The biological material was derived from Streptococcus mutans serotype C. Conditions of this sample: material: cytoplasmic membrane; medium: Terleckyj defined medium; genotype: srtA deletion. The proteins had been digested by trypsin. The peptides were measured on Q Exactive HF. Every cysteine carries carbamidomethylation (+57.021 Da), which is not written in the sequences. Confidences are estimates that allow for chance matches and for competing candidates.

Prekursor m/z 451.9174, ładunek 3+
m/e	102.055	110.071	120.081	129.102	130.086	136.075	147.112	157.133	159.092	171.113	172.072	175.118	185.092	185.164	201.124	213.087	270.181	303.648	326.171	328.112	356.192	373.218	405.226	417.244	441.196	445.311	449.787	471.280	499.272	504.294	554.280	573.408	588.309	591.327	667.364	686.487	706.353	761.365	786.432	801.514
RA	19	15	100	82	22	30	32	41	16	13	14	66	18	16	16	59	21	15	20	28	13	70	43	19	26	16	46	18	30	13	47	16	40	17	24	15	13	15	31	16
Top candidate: DPDLLIVSQPTR
Match probability: 0.99
Other candidates: none in contention
Mods: none
Chemical formula: C59H100N16O20
Calculated mass: 1352.7300 Da
Matched intensity: 35%
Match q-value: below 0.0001
Protein match: ABC transporter ATP-binding protein (IGS65_002670, A0AAX1K4I4)
Observed mass: 1352.730 Da
Labelled peaks: 175.118 -> y1 | 185.092 -> a2 | 213.087 -> b2 | 326.171 -> internal PDL | 328.112 -> b3 | 356.192 -> y3-NH3 | 373.218 -> y3 | 441.196 -> b4 | 554.280 -> b5 | 588.309 -> y5 | 667.364 -> b6
Another precursor seems to contribute: RVGWFDSVVMR/3 at m/z 451.24, with 405.226 -> y3 | 499.272 -> b4 | 504.294 -> y4 | 591.327 -> y5 | 706.353 -> y6 | 761.365 -> b6